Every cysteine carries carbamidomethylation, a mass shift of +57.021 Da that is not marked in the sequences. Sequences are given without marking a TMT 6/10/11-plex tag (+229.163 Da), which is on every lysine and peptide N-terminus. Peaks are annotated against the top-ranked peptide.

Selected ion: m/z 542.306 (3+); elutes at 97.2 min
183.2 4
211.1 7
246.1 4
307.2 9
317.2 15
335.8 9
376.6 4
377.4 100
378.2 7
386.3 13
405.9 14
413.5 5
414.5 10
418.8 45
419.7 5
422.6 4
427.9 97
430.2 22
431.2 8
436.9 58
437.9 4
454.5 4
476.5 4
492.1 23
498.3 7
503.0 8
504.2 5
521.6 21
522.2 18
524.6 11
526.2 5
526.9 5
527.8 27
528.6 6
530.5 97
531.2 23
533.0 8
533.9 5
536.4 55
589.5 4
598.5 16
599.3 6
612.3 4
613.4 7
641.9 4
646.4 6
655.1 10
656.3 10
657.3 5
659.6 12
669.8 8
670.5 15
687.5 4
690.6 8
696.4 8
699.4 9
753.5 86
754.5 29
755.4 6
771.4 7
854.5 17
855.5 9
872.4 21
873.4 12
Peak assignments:
246.1: y_2 +AR
317.2: y_3 +A
430.2: y_4 +L
753.5: y_7 +PLI
377.4: y_7(2+)
854.5: y_8 +T
427.9: y_8(2+)
498.3: b_2 +MH
613.4: b_3 +D
307.2: b_3(2+)
335.8: b_4(2+) +G
771.4: b_5 +T
386.3: b_5(2+)
872.4: b_6 +T
436.9: b_6(2+)
598.5: b_9(2+) +PLI
655.1: b_10(2+) +L
690.6: b_11(2+) +A
418.8: y_8-18(2+)
533.0: b_8-18(2+)
536.4: precursor-18(3+)
431.2: y_4 iso1
754.5: y_7 iso1
855.5: y_8 iso1
873.4: b_6 iso1
Putative peptide: MHDGTTPLILAAR
Estimated confidence: 0.99
Modified residues: only the fixed ones | Calculated mass: 1623.8970 Da | Share of listed intensity explained: 61% | From protein: Neurogenic locus notch homolog protein 1 (NOTCH1, P46531) | Residues: 1992-2004

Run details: Taxon: Homo sapiens. Peptides were generated by digestion with trypsin. Acquired on Orbitrap Fusion with CID. MS2 resolution: low (0.5 m/z tolerance).